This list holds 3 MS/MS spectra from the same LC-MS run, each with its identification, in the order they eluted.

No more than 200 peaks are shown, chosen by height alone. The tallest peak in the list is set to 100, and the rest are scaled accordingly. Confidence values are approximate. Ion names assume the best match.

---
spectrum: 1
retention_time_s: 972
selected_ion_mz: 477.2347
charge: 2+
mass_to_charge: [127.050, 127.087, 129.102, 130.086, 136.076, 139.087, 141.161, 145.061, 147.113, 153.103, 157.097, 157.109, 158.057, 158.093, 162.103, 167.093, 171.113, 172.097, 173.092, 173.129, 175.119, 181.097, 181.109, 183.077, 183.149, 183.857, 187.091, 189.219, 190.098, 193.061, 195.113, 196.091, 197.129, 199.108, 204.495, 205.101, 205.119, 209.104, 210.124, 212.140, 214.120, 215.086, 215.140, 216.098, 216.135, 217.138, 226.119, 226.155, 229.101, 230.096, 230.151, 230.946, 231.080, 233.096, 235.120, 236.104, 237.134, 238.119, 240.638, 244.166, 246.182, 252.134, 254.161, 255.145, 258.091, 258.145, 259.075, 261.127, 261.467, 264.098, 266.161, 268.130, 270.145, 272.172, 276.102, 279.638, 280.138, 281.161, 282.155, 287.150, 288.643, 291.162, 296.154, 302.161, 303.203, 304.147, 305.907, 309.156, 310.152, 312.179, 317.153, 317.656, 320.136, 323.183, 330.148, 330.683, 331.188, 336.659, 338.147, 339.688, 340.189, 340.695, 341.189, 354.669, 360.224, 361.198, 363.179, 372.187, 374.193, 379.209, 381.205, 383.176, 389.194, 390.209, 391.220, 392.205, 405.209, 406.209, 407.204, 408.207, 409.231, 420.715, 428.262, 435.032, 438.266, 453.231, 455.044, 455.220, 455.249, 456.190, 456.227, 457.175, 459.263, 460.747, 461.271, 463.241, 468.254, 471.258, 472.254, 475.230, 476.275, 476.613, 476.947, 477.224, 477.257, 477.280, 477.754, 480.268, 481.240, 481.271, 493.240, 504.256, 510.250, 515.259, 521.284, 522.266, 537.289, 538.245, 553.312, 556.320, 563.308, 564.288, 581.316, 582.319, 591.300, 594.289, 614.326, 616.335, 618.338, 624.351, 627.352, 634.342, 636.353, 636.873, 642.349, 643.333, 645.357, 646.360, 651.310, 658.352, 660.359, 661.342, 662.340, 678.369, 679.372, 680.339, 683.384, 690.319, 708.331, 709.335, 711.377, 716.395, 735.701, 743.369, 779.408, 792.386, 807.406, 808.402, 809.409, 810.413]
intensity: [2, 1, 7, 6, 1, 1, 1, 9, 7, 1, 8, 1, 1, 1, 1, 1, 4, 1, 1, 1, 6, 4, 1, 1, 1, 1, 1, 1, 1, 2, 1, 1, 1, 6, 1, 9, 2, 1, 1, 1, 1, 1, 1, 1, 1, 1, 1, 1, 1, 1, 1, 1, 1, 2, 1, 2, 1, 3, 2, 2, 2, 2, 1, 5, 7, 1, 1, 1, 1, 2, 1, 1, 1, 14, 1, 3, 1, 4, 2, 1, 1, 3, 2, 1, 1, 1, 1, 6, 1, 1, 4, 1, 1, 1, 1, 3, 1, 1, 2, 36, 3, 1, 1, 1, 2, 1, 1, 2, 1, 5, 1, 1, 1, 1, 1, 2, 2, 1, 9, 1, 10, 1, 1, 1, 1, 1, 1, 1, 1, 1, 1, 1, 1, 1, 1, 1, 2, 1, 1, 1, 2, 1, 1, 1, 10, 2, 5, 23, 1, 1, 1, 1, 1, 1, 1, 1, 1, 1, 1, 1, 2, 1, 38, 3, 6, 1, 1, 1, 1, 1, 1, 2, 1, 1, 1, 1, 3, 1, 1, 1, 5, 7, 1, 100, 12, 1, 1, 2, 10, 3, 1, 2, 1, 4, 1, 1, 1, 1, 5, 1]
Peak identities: 175.12: y1 +R, 272.17: y2 +P, 409.23: y3 +H, 480.27: y4 +A, 240.64: y4(2+), 581.32: y5 +T, 291.16: y5(2+), 678.37: y6 +P, 339.69: y6(2+), 809.41: y7 +M, 405.21: y7(2+), 145.06: b1 +[Carbamyl]-T, 276.10: b2 +M, 157.11: y1-H2O, 158.09: y1-NH3, 254.16: y2-H2O, 255.15: y2-NH3, 391.22: y3-H2O, 392.21: y3-NH3, 463.24: y4-NH3, 563.31: y5-H2O, 564.29: y5-NH3, 282.16: y5-H2O(2+), 660.36: y6-H2O, 661.34: y6-NH3, 330.68: y6-H2O(2+), 792.39: y7-NH3, 258.09: b2-H2O, 456.19: b4-H2O, 171.11: internal-PT-CO, 173.09: internal-TA, 181.10: internal-PT-H2O, 181.11: internal-AH-CO, 199.11: internal-PT, 209.10: internal-AH, 229.10: internal-MP, 235.12: internal-HP, 252.13: internal-PTA-H2O, 270.15: internal-PTA, 310.15: internal-TAH, 330.15: internal-MPT, 407.20: internal-PTAH, 504.26: internal-PTAHP, 331.19: y6-H2O(2+) isotope, 340.19: y6(2+) isotope, 408.21: internal-PTAH isotope, 481.27: y4 isotope, 582.32: y5 isotope, 662.34: y6-NH3 isotope, 679.37: y6 isotope, 810.41: y7 isotope
Peptide matches:
#1 [Carbamyl]-TMPTAHPR, probability 0.99
Order not fixed by the main ion series: none

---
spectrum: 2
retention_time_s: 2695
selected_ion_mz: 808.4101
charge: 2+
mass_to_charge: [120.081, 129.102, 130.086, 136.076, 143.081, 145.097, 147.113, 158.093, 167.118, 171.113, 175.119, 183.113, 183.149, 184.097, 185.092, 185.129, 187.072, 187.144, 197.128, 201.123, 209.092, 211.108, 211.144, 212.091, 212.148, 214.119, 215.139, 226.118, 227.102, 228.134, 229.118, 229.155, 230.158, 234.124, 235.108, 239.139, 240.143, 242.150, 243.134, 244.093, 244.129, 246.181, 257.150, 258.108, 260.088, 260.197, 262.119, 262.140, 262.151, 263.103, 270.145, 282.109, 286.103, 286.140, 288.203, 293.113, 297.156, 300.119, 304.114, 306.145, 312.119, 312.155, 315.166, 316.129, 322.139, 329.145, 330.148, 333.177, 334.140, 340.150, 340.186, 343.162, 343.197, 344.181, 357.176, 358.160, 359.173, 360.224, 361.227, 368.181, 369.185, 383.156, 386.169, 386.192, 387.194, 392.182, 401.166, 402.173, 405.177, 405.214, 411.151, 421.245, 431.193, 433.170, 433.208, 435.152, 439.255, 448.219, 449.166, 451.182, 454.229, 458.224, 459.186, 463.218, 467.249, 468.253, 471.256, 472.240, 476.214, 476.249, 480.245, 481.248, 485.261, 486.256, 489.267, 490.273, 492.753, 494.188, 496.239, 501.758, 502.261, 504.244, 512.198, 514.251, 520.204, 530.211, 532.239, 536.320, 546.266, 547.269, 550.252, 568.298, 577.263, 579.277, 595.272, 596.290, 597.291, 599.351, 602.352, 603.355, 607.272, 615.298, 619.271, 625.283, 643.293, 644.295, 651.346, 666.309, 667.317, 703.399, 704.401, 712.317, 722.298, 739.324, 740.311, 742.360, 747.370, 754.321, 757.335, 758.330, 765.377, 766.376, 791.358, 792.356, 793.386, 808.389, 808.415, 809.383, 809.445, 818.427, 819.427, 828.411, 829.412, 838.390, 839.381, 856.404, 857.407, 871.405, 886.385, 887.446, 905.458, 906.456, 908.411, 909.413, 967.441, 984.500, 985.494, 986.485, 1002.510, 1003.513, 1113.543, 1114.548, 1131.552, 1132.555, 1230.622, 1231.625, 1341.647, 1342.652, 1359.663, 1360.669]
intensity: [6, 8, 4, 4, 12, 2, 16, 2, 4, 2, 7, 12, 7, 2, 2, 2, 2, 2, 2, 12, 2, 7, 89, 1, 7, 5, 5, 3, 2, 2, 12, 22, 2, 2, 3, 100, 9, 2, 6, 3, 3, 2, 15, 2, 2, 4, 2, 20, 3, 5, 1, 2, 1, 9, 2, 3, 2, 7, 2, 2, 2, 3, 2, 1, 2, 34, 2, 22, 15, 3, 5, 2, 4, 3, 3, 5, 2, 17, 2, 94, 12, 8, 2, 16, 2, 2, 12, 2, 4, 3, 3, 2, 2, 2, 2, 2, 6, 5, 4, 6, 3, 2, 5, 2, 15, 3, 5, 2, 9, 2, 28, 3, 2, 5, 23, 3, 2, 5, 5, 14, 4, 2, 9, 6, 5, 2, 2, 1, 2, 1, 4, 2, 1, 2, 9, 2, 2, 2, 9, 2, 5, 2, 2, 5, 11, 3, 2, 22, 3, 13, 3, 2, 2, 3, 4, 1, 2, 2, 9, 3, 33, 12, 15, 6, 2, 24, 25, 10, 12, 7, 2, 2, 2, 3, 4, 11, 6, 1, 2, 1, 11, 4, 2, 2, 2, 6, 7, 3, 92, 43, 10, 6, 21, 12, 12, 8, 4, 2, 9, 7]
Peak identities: 147.11: y1 +K, 246.18: y2 +V, 360.22: y3 +N, 489.27: y4 +E, 602.35: y5 +I, 703.40: y6 +T, 818.43: y7 +D, 905.46: y8 +S, 1002.51: y9 +P, 501.76: y9(2+), 1131.55: y10 +E, 1230.62: y11 +V, 1359.66: y12 +E, 257.15: b2 +[Acetyl]-TL, 386.19: b3 +E, 485.26: b4 +V, 129.10: y1-H2O, 130.09: y1-NH3, 343.20: y3-NH3, 471.26: y4-H2O, 472.24: y4-NH3, 887.45: y8-H2O, 984.50: y9-H2O, 492.75: y9-H2O(2+), 1113.54: y10-H2O, 1341.65: y12-H2O, 239.14: b2-H2O, 368.18: b3-H2O, 467.25: b4-H2O, 596.29: b5-H2O, 229.16: a2, 185.09: internal-PS, 187.14: internal-TI-CO, 197.13: internal-TI-H2O, 201.12: internal-EV-CO, 209.09: internal-EP-H2O, 211.11: internal-EV-H2O, 214.12: internal-NV, 215.14: internal-TI, 227.10: internal-EP, 229.12: internal-EV, 243.13: internal-LE, 244.09: internal-EN, 282.11: internal-PSD-H2O, 286.10: internal-SDT-H2O, 300.12: internal-PSD, 304.11: internal-SDT, 340.15: internal-EVE-H2O, 343.16: internal-ENV, 344.18: internal-TIE, 357.18: internal-IEN, 358.16: internal-EVE, 401.17: internal-PSDT, 458.22: internal-TIEN, 514.25: internal-PSDTI, 643.29: internal-PSDTIE, 230.16: a2 isotope, 240.14: b2-H2O isotope, 361.23: y3 isotope, 369.19: b3-H2O isotope, 387.19: b3 isotope, 402.17: internal-PSDT isotope, 468.25: b4-H2O isotope, 490.27: y4 isotope, 502.26: y9(2+) isotope, 603.36: y5 isotope, 644.30: internal-PSDTIE isotope, 704.40: y6 isotope, 819.43: y7 isotope, 906.46: y8 isotope, 1003.51: y9 isotope, 1114.55: y10-H2O isotope, 1132.56: y10 isotope, 1231.63: y11 isotope, 1342.65: y12-H2O isotope, 1360.67: y12 isotope
Peptide matches:
#1 [Acetyl]-TLEVEPSDTIENVK, probability 0.99
Order not fixed by the main ion series: T1-L2

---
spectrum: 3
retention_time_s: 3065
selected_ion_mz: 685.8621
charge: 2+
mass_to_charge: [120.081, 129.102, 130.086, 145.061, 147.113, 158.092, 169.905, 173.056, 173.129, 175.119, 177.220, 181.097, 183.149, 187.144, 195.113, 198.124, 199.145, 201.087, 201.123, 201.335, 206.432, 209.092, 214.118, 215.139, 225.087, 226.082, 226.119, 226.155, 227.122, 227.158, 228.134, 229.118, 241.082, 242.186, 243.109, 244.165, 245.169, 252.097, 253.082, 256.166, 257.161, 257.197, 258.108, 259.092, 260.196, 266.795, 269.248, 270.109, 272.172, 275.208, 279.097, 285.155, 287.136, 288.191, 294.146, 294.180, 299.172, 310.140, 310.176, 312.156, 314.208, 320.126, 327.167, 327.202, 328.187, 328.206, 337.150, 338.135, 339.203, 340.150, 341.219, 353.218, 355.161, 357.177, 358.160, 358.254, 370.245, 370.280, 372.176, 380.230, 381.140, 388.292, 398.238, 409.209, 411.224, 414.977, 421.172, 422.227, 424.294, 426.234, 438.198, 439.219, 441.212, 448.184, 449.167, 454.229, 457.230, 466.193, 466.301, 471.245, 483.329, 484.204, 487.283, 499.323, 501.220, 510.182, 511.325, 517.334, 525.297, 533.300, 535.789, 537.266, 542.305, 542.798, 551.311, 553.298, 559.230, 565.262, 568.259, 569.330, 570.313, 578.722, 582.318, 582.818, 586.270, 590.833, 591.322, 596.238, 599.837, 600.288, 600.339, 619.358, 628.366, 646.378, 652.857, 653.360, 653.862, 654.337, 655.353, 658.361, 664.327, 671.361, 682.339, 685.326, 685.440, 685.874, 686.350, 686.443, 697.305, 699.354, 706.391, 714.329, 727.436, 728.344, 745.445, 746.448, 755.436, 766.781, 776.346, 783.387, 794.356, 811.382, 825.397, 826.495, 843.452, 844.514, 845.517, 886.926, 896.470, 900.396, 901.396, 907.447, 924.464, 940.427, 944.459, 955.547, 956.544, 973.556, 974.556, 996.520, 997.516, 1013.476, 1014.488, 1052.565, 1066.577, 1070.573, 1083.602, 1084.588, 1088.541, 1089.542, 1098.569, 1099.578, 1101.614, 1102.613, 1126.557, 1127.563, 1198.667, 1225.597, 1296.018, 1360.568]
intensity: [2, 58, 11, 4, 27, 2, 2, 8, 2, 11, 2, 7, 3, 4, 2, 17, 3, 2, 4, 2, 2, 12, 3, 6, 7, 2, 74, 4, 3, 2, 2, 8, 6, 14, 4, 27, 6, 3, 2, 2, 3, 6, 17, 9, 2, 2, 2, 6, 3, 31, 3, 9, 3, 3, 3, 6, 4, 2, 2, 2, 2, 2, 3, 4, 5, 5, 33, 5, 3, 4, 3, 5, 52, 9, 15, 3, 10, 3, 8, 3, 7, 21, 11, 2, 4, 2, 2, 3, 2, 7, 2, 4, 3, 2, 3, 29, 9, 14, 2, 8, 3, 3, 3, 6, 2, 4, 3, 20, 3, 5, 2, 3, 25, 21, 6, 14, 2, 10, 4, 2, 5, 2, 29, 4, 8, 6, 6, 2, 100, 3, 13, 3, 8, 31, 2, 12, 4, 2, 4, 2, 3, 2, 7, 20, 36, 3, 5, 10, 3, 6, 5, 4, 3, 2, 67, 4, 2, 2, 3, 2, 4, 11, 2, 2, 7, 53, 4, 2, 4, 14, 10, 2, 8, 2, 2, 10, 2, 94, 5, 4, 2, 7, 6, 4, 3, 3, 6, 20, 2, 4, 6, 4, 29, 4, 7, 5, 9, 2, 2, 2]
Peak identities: 147.11: y1 +K, 275.21: y2 +K, 388.29: y3 +L, 517.33: y4 +E, 646.38: y5 +E, 745.45: y6 +V, 844.51: y7 +V, 973.56: y8 +E, 487.28: y8(2+), 1101.61: y9 +Q, 551.31: y9(2+), 1198.67: y10 +P, 599.84: y10(2+), 173.06: b1 +[Carbamyl]-E, 270.11: b2 +P, 129.10: y1-H2O, 130.09: y1-NH3, 257.20: y2-H2O, 370.28: y3-H2O, 499.32: y4-H2O, 628.37: y5-H2O, 727.44: y6-H2O, 826.50: y7-H2O, 955.55: y8-H2O, 1083.60: y9-H2O, 1084.59: y9-NH3, 542.31: y9-H2O(2+), 542.80: y9-NH3(2+), 590.83: y10-H2O(2+), 591.32: y10-NH3(2+), 252.10: b2-H2O, 381.14: b3-NH3, 510.18: b4-NH3, 145.06: a1, 198.12: internal-PQ-CO, 199.15: internal-VV, 201.12: internal-EV-CO, 226.12: internal-PQ, 229.12: internal-EV, 241.08: internal-EE-H2O, 242.19: internal-LK, 258.11: internal-QE, 259.09: internal-EE, 310.18: internal-EVV-H2O, 328.19: internal-EVV, 337.15: internal-PQE-H2O, 340.15: internal-VEE-H2O, 355.16: internal-PQE, 357.18: internal-QEV, 358.16: internal-VEE, 372.18: internal-EEL, 454.23: internal-PQEV, 457.23: internal-EVVE, 471.25: internal-VEEL, 553.30: internal-PQEVV, 682.34: internal-PQEVVE, 227.12: internal-PQ isotope, 600.34: y10(2+) isotope, 746.45: y6 isotope, 845.52: y7 isotope, 956.54: y8-H2O isotope, 974.56: y8 isotope, 1102.61: y9 isotope
Peptide matches:
#1 [Carbamyl]-EPQEVVEELKK, probability 0.99
Order not fixed by the main ion series: none

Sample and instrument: Material from Homo sapiens was analysed. Sample conditions: clinical group: histologically normal; time: adult; material: CD4+ T cells; extract: basic reversed-phase peptide fractionation; method: basic reversed-phase fractionation, LTQ Orbitrap Elite; fraction: 12. Fragmentation mode: HCD.